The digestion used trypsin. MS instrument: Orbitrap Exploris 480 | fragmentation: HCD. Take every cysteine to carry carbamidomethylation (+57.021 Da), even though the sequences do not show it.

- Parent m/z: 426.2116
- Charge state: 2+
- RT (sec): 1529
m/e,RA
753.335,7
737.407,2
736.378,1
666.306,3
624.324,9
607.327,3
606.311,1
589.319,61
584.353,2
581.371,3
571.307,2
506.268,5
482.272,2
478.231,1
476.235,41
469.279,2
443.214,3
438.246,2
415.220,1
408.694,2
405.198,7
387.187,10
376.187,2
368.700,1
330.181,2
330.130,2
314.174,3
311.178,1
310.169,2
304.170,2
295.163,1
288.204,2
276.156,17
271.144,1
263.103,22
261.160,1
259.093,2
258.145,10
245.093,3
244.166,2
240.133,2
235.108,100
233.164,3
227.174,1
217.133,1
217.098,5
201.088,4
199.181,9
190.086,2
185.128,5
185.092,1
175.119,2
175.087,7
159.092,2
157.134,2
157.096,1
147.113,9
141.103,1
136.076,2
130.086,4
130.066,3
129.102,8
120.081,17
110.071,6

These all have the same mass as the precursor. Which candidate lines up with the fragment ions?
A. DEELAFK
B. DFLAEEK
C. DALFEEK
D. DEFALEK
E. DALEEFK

Pick B, DFLAEEK.

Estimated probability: 99%
Ion assignments:
| m/z | ion |
|---|---|
| 120.081 | immonium F |
| 129.102 | y1-H2O |
| 130.086 | y1-NH3 |
| 147.113 | y1 |
| 157.134 | internal-LA-CO |
| 185.128 | internal-LA |
| 201.088 | internal-AE |
| 233.164 | internal-FL-CO |
| 235.108 | a2 |
| 245.093 | b2-H2O |
| 258.145 | y2-H2O |
| 259.093 | internal-EE |
| 261.160 | internal-FL |
| 263.103 | b2 |
| 276.156 | y2 |
| 295.163 | y5++ |
| 314.174 | internal-LAE |
| 330.130 | internal-AEE |
| 368.700 | y6++ |
| 376.187 | b3 |
| 387.187 | y3-H2O |
| 405.198 | y3 |
| 443.214 | internal-LAEE |
| 476.235 | y4 |
| 571.307 | y5-H2O |
| 589.319 | y5 |